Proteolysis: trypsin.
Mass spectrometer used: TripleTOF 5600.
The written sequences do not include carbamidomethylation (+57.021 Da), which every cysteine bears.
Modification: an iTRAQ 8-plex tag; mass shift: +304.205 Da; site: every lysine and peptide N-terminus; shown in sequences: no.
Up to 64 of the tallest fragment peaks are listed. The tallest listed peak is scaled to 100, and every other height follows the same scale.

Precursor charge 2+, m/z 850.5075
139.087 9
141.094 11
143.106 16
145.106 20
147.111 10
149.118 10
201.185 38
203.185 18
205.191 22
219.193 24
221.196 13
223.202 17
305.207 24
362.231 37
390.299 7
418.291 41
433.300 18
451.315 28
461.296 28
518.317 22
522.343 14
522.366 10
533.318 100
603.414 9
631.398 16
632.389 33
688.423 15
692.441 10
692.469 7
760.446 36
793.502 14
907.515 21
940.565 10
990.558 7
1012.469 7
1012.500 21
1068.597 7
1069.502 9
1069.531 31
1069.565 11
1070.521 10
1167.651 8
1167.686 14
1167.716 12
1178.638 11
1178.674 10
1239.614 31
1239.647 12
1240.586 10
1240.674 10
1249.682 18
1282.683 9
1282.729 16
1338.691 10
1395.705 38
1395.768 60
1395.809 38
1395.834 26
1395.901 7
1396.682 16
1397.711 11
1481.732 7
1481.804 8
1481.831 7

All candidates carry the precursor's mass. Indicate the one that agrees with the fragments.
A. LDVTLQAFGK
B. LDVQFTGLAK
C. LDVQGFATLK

LDVQFTGLAK, listed as B. Matched b and y fragment ions: 6 for A, 12 for B and 8 for C.

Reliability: 0.99
What each peak is:
* 451.32 = y1 +K
* 522.34 = y2 +A
* 692.47 = y4 +GL
* 793.50 = y5 +T
* 940.57 = y6 +F
* 1167.72 = y8 +VQ
* 1282.73 = y9 +D
* 418.29 = b1 +L
* 533.32 = b2 +D
* 632.39 = b3 +V
* 760.45 = b4 +Q
* 907.52 = b5 +F
* 1178.67 = b8 +TGL
* 1249.68 = b9 +A
* 990.56 = b6-H2O
* 390.30 = a1